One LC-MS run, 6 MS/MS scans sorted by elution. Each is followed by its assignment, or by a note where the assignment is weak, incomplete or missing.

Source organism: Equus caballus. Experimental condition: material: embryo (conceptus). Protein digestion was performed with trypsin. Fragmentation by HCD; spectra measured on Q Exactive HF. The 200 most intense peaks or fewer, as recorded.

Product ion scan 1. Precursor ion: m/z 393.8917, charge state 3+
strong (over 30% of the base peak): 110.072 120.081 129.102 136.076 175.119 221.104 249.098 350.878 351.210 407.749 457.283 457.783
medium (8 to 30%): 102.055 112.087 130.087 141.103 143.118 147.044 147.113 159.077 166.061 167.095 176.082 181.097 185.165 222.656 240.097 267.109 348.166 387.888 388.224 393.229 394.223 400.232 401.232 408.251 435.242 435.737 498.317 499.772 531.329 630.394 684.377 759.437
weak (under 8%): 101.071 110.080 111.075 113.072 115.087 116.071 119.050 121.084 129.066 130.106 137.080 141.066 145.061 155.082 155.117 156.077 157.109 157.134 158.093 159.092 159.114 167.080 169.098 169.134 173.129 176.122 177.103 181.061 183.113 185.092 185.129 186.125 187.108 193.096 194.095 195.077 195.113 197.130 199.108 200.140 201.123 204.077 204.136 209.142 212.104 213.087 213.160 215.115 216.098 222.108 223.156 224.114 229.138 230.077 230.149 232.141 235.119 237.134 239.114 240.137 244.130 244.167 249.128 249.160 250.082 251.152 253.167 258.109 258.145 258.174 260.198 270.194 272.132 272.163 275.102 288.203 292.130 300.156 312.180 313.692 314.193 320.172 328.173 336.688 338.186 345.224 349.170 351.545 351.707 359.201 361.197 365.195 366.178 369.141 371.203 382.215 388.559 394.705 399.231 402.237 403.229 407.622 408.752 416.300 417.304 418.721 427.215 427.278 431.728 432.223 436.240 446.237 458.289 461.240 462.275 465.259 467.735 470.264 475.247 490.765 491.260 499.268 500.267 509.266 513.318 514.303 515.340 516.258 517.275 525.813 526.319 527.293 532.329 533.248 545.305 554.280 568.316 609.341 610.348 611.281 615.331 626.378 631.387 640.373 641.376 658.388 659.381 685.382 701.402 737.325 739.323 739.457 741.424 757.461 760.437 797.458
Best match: EHVIE(+57.02)ALRR
Chance of being right: 90%
Other candidates: none found
Peak annotations: 175.119 y1 +R, 222.656 y3(2+) +LR, 515.340 y4 +A, 258.174 y4(2+), 701.402 y5 +E(+57.02), 351.210 y5(2+), 407.749 y6(2+) +I, 457.283 y7(2+) +V, 525.813 y8(2+) +H, 350.878 y8(3+), 267.109 b2 +EH, 366.178 b3 +V, 240.137 b4(2+) +I, 157.109 y1-H2O, 158.093 y1-NH3, 314.193 y2-NH3, 427.278 y3-NH3, 498.317 y4-NH3, 684.377 y5-NH3, 797.458 y6-NH3, 399.231 y6-NH3(2+), 249.098 b2-H2O, 348.166 b3-H2O, 102.055 a1, 239.114 a2, 338.186 a3, 387.888 parent-H2O(3+), 470.264 internal VIE(+57.02)A, 527.293 internal E(+57.02)ALR, 110.072 imm. H, 112.087 imm. R-NH3, 111.075 imm. H isotope, 176.122 y1 isotope, 223.156 y3(2+) isotope, 349.170 b3-H2O isotope, 388.224 parent-H2O(3+) isotope, 388.559 parent-H2O(3+) 2nd isotope, 408.251 y6(2+) isotope, 408.752 y6(2+) 2nd isotope, 457.783 y7(2+) isotope, 458.289 y7(2+) 2nd isotope, 526.319 y8(2+) isotope, 685.382 y5-NH3 isotope

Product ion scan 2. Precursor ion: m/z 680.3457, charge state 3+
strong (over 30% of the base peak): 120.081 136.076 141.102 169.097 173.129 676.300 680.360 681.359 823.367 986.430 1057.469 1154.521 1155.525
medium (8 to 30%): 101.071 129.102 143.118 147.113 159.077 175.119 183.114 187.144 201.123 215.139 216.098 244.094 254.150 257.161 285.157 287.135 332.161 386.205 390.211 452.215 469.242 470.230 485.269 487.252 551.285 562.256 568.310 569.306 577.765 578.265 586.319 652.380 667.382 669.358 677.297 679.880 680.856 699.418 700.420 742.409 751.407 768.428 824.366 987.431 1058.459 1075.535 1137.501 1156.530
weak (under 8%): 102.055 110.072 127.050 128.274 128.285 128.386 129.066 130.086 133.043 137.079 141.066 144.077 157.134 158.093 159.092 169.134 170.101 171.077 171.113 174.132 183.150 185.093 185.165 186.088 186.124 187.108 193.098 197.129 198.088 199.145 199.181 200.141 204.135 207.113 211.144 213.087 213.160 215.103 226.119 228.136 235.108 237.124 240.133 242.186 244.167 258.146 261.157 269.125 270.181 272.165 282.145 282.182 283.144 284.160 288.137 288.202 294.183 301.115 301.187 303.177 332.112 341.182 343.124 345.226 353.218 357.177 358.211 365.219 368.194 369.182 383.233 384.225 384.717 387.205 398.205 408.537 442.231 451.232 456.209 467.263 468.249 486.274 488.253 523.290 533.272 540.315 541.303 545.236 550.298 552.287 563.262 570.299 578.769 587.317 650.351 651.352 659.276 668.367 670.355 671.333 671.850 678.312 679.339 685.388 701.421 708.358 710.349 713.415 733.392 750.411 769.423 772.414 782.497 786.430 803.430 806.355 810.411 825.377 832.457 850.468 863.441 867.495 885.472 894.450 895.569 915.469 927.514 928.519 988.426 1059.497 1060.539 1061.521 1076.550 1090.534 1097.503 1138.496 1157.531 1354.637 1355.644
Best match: TVTNAVVTVPAYFND(+57.02)SQR
Chance of being right: 90%
Other candidates: none found
Peak annotations: 175.119 y1 +R, 303.177 y2 +Q, 390.211 y3 +S, 562.256 y4 +D(+57.02), 676.300 y5 +N, 823.367 y6 +F, 986.430 y7 +Y, 1057.469 y8 +A, 1154.521 y9 +P, 577.765 y9(2+), 1354.637 y11 +TV, 201.123 b2 +TV, 487.252 b5 +TNA, 586.319 b6 +V, 685.388 b7 +V, 786.430 b8 +T, 158.093 y1-NH3, 545.236 y4-NH3, 659.276 y5-NH3, 1137.501 y9-NH3, 183.114 b2-H2O, 284.160 b3-H2O, 398.205 b4-H2O, 469.242 b5-H2O, 568.310 b6-H2O, 667.382 b7-H2O, 668.367 b7-NH3, 768.428 b8-H2O, 867.495 b9-H2O, 173.129 a2, 141.102 internal PA-CO, 143.118 internal AV-CO, 169.097 internal PA, 169.134 internal VP-CO, 171.113 internal AV, 186.088 internal NA, 197.129 internal VP, 198.088 internal TN-H2O, 199.145 internal VV, 207.113 internal AY-CO, 216.098 internal TN, 235.108 internal AY, 269.125 internal TNA-H2O, 270.181 internal AVV, 285.157 internal NAV, 287.135 internal TNA, 332.161 internal PAY, 384.225 internal NAVV, 386.205 internal VTNA, 101.071 imm. Q, 120.081 imm. F, 136.076 imm. Y, 137.079 imm. Y isotope, 170.101 internal PA isotope, 174.132 a2 isotope, 288.137 internal TNA isotope, 387.205 internal VTNA isotope, 488.253 b5 isotope, 563.262 y4 isotope, 578.265 y9(2+) isotope, 578.769 y9(2+) 2nd isotope, 677.297 y5 isotope, 824.366 y6 isotope, 825.377 y6 2nd isotope, 987.431 y7 isotope, 988.426 y7 2nd isotope, 1138.496 y9-NH3 isotope, 1155.525 y9 isotope, 1156.530 y9 2nd isotope, 1157.531 y9 3rd isotope, 1355.644 y11 isotope

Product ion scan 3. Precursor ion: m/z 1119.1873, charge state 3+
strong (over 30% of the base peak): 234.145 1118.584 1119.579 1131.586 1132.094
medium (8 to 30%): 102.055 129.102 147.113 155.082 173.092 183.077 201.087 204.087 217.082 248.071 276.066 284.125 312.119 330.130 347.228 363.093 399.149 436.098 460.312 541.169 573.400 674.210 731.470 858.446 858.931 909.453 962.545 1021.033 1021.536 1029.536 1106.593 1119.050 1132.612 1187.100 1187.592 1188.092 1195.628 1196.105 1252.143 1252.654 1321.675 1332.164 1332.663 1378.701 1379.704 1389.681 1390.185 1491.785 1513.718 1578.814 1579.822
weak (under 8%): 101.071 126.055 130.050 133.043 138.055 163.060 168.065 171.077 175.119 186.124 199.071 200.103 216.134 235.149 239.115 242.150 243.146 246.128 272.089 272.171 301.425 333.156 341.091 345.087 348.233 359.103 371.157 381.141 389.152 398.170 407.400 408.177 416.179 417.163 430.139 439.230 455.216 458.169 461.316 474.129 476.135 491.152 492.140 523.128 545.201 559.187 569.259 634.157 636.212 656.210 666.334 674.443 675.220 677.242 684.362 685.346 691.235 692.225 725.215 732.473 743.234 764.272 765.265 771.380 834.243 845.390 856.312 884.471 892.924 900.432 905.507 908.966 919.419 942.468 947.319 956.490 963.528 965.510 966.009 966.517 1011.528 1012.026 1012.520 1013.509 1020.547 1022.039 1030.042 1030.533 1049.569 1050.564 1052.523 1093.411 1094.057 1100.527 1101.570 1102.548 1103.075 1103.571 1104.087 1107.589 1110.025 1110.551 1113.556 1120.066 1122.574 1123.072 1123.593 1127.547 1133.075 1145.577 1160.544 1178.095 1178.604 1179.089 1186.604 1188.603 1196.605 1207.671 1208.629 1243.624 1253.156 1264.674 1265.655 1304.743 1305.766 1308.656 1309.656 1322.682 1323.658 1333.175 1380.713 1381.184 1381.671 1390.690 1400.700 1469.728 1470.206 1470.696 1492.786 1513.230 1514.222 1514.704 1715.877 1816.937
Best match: EAESC(+57.02)DC(+57.02)LQGFQLTHSLGGGTGS(+27.99)GM(+15.99)GTLLISK
Chance of being right: 30%
Other candidates: EAESC(+57.02)DC(+57.02)LQGFQLTHSLGGGT(+27.99)GSGM(+15.99)GTLLISK (prob. 25%); EAESC(+57.02)DC(+57.02)LQGFQLTHS(+27.99)LGGGTGSGM(+15.99)GTLLISK (prob. 25%)
Peak annotations, assuming the first: 147.113 y1 +K, 234.145 y2 +S, 347.228 y3 +I, 460.312 y4 +L, 573.400 y5 +L, 674.443 y6 +T, 731.470 y7 +G, 1208.629 y12, 1265.655 y13 +G, 858.931 y18(2+), 909.453 y19(2+) +T, 1103.571 y22(2+) +FQL, 1196.105 y24(2+) +QG, 1470.206 y28(2+), 201.087 b2 +EA, 330.130 b3 +E, 417.163 b4 +S, 692.225 b6 +C(+57.02)D, 1093.411 b9 +C(+57.02)LQ, 129.102 y1-H2O, 216.134 y2-H2O, 1021.033 y21-H2O(2+), 1187.100 y24-H2O(2+), 1243.624 y25-H2O(2+), 1323.658 y26-H2O(2+), 1381.184 y27-H2O(2+), 183.077 b2-H2O, 312.119 b3-H2O, 399.149 b4-H2O, 559.187 b5-H2O, 674.210 b6-H2O, 834.243 b7-H2O, 947.319 b8-H2O, 102.055 a1, 173.092 a2, 333.156 internal QGF, 389.152 internal DC(+57.02)L, 436.098 internal C(+57.02)DC(+57.02), 439.230 internal LTHS, 492.140 internal ESC(+57.02)D, 523.128 internal SC(+57.02)DC(+57.02), 101.071 imm. Q, 133.043 imm. C(cam), 235.149 y2 isotope, 348.233 y3 isotope, 461.316 y4 isotope, 732.473 y7 isotope, 1021.536 y21-H2O(2+) isotope, 1022.039 y21-H2O(2+) 2nd isotope, 1187.592 y24-H2O(2+) isotope, 1188.092 y24-H2O(2+) 2nd isotope, 1188.603 y24-H2O(2+) 3rd isotope, 1196.605 y24(2+) isotope, 1470.696 y28(2+) isotope

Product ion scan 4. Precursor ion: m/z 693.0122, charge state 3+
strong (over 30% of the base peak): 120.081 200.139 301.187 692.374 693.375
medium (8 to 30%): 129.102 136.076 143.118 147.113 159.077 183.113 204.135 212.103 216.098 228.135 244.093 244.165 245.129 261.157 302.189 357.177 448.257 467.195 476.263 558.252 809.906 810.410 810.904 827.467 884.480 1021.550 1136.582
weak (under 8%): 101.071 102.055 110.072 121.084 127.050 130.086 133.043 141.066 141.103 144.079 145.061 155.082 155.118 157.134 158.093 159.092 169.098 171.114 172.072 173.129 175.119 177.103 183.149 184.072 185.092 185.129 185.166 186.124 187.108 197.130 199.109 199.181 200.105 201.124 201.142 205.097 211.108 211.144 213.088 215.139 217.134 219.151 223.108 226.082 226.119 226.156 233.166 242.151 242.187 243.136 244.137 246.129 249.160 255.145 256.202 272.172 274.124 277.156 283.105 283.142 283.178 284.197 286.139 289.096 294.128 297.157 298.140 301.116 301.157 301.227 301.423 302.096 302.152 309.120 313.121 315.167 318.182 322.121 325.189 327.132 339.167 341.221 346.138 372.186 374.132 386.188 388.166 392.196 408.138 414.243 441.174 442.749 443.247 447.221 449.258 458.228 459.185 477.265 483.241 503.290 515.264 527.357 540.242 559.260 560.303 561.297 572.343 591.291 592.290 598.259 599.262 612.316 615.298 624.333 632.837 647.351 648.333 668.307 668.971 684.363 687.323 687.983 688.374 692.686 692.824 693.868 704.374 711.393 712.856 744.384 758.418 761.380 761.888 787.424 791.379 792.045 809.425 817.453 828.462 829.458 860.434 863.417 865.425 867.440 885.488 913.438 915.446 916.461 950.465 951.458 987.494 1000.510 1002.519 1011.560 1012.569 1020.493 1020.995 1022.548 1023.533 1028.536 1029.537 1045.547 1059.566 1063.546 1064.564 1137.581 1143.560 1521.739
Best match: NLETPPC(+57.02)KN(+0.98)GFLLDGFPR as its M+1 isotope
Chance of being right: 90%
Other candidates: none found
Peak annotations: 175.119 y1 +R, 272.172 y2 +P, 476.263 y4 +GF, 591.291 y5 +D, 704.374 y6 +L, 817.453 y7 +L, 1021.550 y9 +GF, 1136.582 y10 +N(+0.98), 632.837 y11(2+) +K, 712.856 y12(2+) +C(+57.02), 1521.739 y13 +P, 761.380 y13(2+), 809.906 y14(2+) +P, 860.434 y15(2+) +T, 228.135 b2 +NL, 357.177 b3 +E, 458.228 b4 +T, 158.093 y1-NH3, 255.145 y2-NH3, 211.108 b2-NH3, 339.167 b3-H2O, 200.139 a2, 286.139 internal LDG, 302.152 internal GFP, 318.182 internal GFL, 386.188 internal PC(+57.02)K, 483.241 internal PPC(+57.02)K, 102.055 imm. E, 120.081 imm. F, 133.043 imm. C(cam), 121.084 imm. F isotope, 201.142 a2 isotope, 477.265 y4 isotope, 592.290 y5 isotope, 761.888 y13(2+) isotope, 810.410 y14(2+) isotope, 810.904 y14(2+) 2nd isotope, 1022.548 y9 isotope, 1137.581 y10 isotope

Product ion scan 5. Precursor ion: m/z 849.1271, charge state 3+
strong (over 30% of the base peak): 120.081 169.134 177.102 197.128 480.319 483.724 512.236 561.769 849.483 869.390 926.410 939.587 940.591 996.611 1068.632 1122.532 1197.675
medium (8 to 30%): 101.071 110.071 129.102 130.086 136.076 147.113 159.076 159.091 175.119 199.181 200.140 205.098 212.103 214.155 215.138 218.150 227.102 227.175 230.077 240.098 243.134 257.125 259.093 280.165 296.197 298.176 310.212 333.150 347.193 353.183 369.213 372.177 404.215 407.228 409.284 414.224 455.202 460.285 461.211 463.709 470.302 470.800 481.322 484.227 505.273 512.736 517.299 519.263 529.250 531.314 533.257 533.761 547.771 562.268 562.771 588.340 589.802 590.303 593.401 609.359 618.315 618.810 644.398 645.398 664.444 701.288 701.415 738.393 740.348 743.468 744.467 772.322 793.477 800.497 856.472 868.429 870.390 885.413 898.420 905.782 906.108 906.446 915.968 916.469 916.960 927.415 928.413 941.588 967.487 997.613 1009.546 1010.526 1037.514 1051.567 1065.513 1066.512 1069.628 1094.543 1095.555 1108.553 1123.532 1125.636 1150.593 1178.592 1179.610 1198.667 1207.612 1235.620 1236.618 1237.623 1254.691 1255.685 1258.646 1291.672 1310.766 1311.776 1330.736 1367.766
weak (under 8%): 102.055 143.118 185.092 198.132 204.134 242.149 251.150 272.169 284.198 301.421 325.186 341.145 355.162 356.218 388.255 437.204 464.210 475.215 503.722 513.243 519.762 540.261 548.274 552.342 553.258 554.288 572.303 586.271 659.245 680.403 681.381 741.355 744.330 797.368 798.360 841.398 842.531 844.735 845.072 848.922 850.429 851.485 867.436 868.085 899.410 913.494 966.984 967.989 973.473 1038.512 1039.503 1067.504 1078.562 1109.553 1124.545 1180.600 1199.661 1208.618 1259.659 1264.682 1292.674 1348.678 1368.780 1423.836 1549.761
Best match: AWRDPNE(+57.02)PVLLEEPVVLALAEK
Chance of being right: 60%
Other candidates: AWRDPNEPVLLE(+57.02)EPVVLALAEK (prob. 5%)
Peak annotations, assuming the first: 147.113 y1 +K, 347.193 y3 +AE, 531.314 y5 +AL, 644.398 y6 +L, 743.468 y7 +V, 842.531 y8 +V, 939.587 y9 +P, 470.302 y9(2+), 1068.632 y10 +E, 1197.675 y11 +E, 1310.766 y12 +L, 1423.836 y13 +L, 414.224 b3 +AWR, 529.250 b4 +D, 740.348 b6 +PN, 926.410 b7 +E(+57.02), 463.709 b7(2+), 512.236 b8(2+) +P, 1122.532 b9 +V, 561.769 b9(2+), 1235.620 b10 +L, 618.315 b10(2+), 129.102 y1-H2O, 130.086 y1-NH3, 455.202 b7-NH3(2+), 503.722 b8-NH3(2+), 553.258 b9-NH3(2+), 898.420 a7, 1094.543 a9, 284.198 internal VLA, 296.197 internal PVV, 310.212 internal PVL, 356.218 internal LLE, 372.177 internal LEE, 409.284 internal PVVL, 480.319 internal PVVLA, 552.342 internal PVLLE, 593.401 internal PVVLAL, 681.381 internal PVLLEE, 102.055 imm. E, 159.091 imm. W, 464.210 b7(2+) isotope, 470.800 y9(2+) isotope, 481.322 internal PVVLA isotope, 512.736 b8(2+) isotope, 513.243 b8(2+) 2nd isotope, 562.268 b9(2+) isotope, 562.771 b9(2+) 2nd isotope, 645.398 y6 isotope, 741.355 b6 isotope, 744.467 y7 isotope, 927.415 b7 isotope, 928.413 b7 2nd isotope, 940.591 y9 isotope, 941.588 y9 2nd isotope, 1069.628 y10 isotope, 1095.555 a9 isotope, 1123.532 b9 isotope, 1236.618 b10 isotope, 1237.623 b10 2nd isotope, 1311.776 y12 isotope

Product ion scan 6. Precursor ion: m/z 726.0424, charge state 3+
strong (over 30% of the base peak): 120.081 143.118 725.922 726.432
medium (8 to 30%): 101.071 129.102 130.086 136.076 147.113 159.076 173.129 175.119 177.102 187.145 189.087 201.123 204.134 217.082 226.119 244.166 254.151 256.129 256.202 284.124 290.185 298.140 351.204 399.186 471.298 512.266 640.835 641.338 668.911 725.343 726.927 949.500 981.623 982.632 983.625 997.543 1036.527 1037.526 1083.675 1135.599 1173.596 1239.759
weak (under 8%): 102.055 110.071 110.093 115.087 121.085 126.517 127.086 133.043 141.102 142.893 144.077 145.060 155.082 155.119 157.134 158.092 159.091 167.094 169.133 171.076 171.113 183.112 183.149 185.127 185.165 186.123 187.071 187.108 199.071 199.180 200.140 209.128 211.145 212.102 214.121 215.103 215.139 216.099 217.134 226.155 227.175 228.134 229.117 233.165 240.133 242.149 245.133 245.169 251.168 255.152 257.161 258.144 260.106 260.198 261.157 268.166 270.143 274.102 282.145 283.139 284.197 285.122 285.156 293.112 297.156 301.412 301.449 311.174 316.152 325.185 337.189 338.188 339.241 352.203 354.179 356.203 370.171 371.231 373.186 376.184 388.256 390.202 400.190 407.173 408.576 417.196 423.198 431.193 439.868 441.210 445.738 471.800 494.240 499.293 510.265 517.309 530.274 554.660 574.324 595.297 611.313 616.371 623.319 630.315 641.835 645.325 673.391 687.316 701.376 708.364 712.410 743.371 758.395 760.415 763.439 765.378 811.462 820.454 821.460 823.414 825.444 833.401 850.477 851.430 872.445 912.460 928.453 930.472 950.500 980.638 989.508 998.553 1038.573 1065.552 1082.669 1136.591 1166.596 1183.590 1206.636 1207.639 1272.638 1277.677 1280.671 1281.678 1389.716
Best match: DTVTISGPQAAVSEFVE(+57.02)QLK
Chance of being right: 65%
Other candidates: DTVTISGPQAAVSE(+57.02)FVEQLK (prob. 5%)
Peak annotations, assuming the first: 147.113 y1 +K, 260.198 y2 +L, 388.256 y3 +Q, 574.324 y4 +E(+57.02), 673.391 y5 +V, 820.454 y6 +F, 949.500 y7 +E, 1036.527 y8 +S, 1135.599 y9 +V, 1206.636 y10 +A, 1277.677 y11 +A, 217.082 b2 +DT, 316.152 b3 +V, 417.196 b4 +T, 530.274 b5 +I, 129.102 y1-H2O, 130.086 y1-NH3, 371.231 y3-NH3, 743.371 y13-NH3(2+), 199.071 b2-H2O, 298.140 b3-H2O, 399.186 b4-H2O, 512.266 b5-H2O, 189.087 a2, 240.133 internal ISG-H2O, 242.149 internal AAV, 258.144 internal ISG, 283.139 internal GPQ, 297.156 internal PQA, 354.179 internal GPQA, 370.171 internal SGPQ, 376.184 internal EFV, 101.071 imm. Q, 102.055 imm. E, 120.081 imm. F, 121.085 imm. F isotope, 400.190 b4-H2O isotope, 821.460 y6 isotope, 950.500 y7 isotope, 1037.526 y8 isotope, 1207.639 y10 isotope